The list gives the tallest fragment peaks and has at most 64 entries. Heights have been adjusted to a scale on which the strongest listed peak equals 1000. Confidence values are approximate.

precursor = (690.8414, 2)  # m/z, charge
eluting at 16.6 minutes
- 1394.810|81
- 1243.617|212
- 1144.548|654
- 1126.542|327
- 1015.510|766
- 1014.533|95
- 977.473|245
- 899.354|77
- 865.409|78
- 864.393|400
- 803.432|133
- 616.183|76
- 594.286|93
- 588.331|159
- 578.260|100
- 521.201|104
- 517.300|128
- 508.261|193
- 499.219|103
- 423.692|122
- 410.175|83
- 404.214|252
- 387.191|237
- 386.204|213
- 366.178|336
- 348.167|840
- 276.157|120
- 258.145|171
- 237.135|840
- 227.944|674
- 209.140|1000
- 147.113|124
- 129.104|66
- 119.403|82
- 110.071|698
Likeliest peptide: HVEPN(deam)NTAIQEK [98%]
Modified residues: deamidation on N5
Molecular formula: C58H93N17O22
Precursor mass error: +0.1 ppm
Backbone bonds with an ion: 9 of 11
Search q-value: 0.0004
From protein: Hydroxyacylglutathione hydrolase, mitochondrial (Hagh, A0A0A7HSI1)
Protein positions: 234-245
Organism: Heterocephalus glaber
Observed mass: 1379.668 Da
Order not fixed by the main ion series: P4-N5, N6-T7
Peak labels:
- 1394.810|81 unassigned
- 1243.617|212 y11
- 1144.548|654 y10
- 1126.542|327 y10-18
- 1015.510|766 y9
- 1014.533|95 unassigned
- 977.473|245 b9
- 899.354|77 unassigned
- 865.409|78 unassigned
- 864.393|400 b8
- 803.432|133 y7
- 616.183|76 unassigned
- 594.286|93 unassigned
- 588.331|159 y5
- 578.260|100 b5
- 521.201|104 unassigned
- 517.300|128 y4
- 508.261|193 y9^2
- 499.219|103 internal PN(deam)NTA
- 423.692|122 b8-18^2
- 410.175|83 unassigned
- 404.214|252 y3
- 387.191|237 y3-17
- 386.204|213 y3-18
- 366.178|336 b3
- 348.167|840 b3-18
- 276.157|120 y2
- 258.145|171 y2-18
- 237.135|840 b2
- 227.944|674 unassigned
- 209.140|1000 a2
- 147.113|124 y1
- 129.104|66 y1-18
- 119.403|82 unassigned
- 110.071|698 H immonium

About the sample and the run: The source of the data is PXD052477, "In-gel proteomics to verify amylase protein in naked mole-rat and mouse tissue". Organisms in this study: Mus musculus and Heterocephalus glaber. The sample: extract: in-gel tryptic digest. Cleavage enzyme: trypsin. Measured on Orbitrap Exploris 480 (HCD).